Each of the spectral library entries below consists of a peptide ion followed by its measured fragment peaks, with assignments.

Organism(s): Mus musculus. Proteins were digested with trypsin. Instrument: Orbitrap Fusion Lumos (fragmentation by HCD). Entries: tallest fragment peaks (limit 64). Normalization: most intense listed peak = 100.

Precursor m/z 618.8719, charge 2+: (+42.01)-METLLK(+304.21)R
moz=102.05, height=6, id=Imm-E
moz=110.07, height=7
moz=120.08, height=14
moz=136.08, height=13
moz=144.08, height=5
moz=158.09, height=4, id=y1-NH3
moz=158.96, height=8
moz=159.09, height=5
moz=174.06, height=7, id=b1
moz=175.12, height=35, id=y1
moz=178.05, height=3
moz=178.26, height=23
moz=210.02, height=6
moz=230.17, height=12
moz=303.10, height=9, id=b2
moz=304.16, height=12
moz=305.21, height=13, id=cleaved tag
moz=323.23, height=6
moz=360.12, height=3
moz=360.76, height=3
moz=376.15, height=4, id=a3
moz=386.14, height=20, id=b3-H2O
moz=388.29, height=10
moz=404.15, height=20, id=b3
moz=418.30, height=6
moz=433.27, height=3
moz=451.32, height=14
moz=467.82, height=24, id=y5++
moz=499.22, height=16, id=b4-H2O
moz=504.24, height=12
moz=513.81, height=4
moz=517.23, height=7, id=b4
moz=532.34, height=8, id=y6++
moz=580.36, height=4
moz=581.37, height=7
moz=590.40, height=13, id=y2-NH3
moz=597.86, height=4
moz=602.24, height=3
moz=609.86, height=8, id=prec-H2O++
moz=630.32, height=4, id=b5
moz=662.33, height=6
moz=694.45, height=6
moz=703.48, height=15, id=y3-NH3
moz=720.51, height=4, id=y3
moz=807.42, height=4
moz=808.42, height=10
moz=816.56, height=5, id=y4-NH3
moz=833.59, height=3, id=y4
moz=934.64, height=4, id=y5
moz=1007.57, height=16
moz=1059.57, height=6
moz=1061.58, height=6
moz=1062.58, height=14
moz=1064.59, height=23
moz=1076.60, height=45
moz=1078.61, height=43
moz=1079.61, height=67
moz=1080.61, height=97
moz=1081.61, height=100
moz=1105.59, height=5
moz=1106.59, height=5
moz=1107.60, height=7
moz=1108.61, height=8
moz=1110.61, height=8
Est. probability: 99%

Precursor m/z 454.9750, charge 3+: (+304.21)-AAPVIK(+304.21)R
moz=110.07, height=5
moz=169.13, height=14
moz=175.12, height=47, id=y1
moz=197.13, height=6
moz=230.17, height=15
moz=232.18, height=9
moz=239.16, height=9
moz=242.98, height=5
moz=243.98, height=5
moz=272.67, height=5
moz=305.21, height=27, id=cleaved tag
moz=323.23, height=11
moz=348.26, height=5, id=a1
moz=376.25, height=24, id=b1
moz=388.29, height=15
moz=447.29, height=62, id=b2
moz=451.32, height=16
moz=457.21, height=5
moz=458.82, height=7, id=y5++
moz=494.34, height=7, id=y6++
moz=529.85, height=5
moz=547.21, height=7
moz=566.37, height=6
moz=567.38, height=7
moz=590.40, height=14, id=y2-NH3
moz=593.38, height=10
moz=594.90, height=8, id=b6++
moz=595.89, height=8
moz=601.89, height=94
moz=602.39, height=100
moz=604.40, height=43
moz=604.90, height=87
moz=615.42, height=8, id=a4
moz=616.39, height=6
moz=616.89, height=7
moz=643.41, height=28, id=b4
moz=703.48, height=10, id=y3-NH3
moz=713.42, height=5
moz=751.30, height=6
moz=752.30, height=7
moz=756.50, height=11, id=b5
moz=886.45, height=13
moz=899.60, height=8, id=y5-NH3
moz=916.63, height=26, id=y5
moz=971.61, height=6
moz=972.61, height=6
moz=979.63, height=6
moz=987.67, height=10, id=y6
moz=1025.62, height=12
moz=1026.62, height=12
moz=1029.63, height=8
moz=1035.65, height=7
moz=1036.65, height=11
moz=1042.64, height=79
moz=1044.64, height=68
moz=1046.66, height=41
moz=1050.67, height=15
moz=1052.68, height=30
moz=1054.67, height=76
moz=1071.64, height=19
moz=1073.64, height=17
moz=1078.66, height=5
moz=1080.67, height=7
moz=1082.67, height=15
Est. probability: 99%